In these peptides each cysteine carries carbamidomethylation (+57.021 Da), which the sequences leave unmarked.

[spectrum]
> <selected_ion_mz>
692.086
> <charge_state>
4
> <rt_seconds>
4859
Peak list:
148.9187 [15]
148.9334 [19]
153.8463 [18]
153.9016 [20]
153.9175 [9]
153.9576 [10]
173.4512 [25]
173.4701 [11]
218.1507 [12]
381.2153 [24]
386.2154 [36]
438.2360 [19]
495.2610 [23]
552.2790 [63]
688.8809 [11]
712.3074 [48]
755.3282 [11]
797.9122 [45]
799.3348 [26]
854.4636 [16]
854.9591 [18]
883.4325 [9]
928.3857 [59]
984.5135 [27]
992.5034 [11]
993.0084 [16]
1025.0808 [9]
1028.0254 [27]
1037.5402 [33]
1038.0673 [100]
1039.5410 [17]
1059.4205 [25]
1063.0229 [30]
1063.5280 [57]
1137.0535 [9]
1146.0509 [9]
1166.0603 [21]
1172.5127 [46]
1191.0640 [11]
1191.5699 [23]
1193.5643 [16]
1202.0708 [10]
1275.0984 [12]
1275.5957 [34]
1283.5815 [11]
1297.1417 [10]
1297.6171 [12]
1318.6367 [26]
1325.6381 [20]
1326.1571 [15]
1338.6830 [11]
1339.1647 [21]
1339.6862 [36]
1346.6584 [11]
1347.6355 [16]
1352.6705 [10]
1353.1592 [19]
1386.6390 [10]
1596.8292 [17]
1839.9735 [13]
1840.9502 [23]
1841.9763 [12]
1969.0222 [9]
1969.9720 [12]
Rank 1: TVYGGGCSEMLM[+15.9949]AHAVTQLANRTPGK
Reliability: confident, 99%
Next best: n/a
Share of listed intensity explained: 48%
Bond coverage: 14 of 25
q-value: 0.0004
Protein's organism: Mus musculus
Precursor neutral mass: 2764.315 Da
Stretches of unproven order: M12-A13, H14-R22, T23-G25
Peak annotations:
386.2154: z4
688.8809: z13^2+
797.9122: z15^2+
854.4636: z16^2+
984.5135: z18^2+
1028.0254: z19^2+
1193.5643: z23^2+
1275.0984: z24^2+
883.4325: z25^3+
218.1507: c2
381.2153: c3
438.2360: c4
495.2610: c5
552.2790: c6
712.3074: c7
799.3348: c8
928.3857: c9
1059.4205: c10
1172.5127: c11
1191.0640: c22^2+
1318.6367: c25^2+
1839.9735: z17+H
854.9591: z16^2+ isotope
1191.5699: c22^2+ isotope
1275.5957: z24^2+ isotope

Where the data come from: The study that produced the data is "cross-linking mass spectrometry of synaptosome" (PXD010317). The sample derives from Mus musculus. Enzyme used for proteolysis: trypsin. Instrument: LTQ Orbitrap Elite, ETD.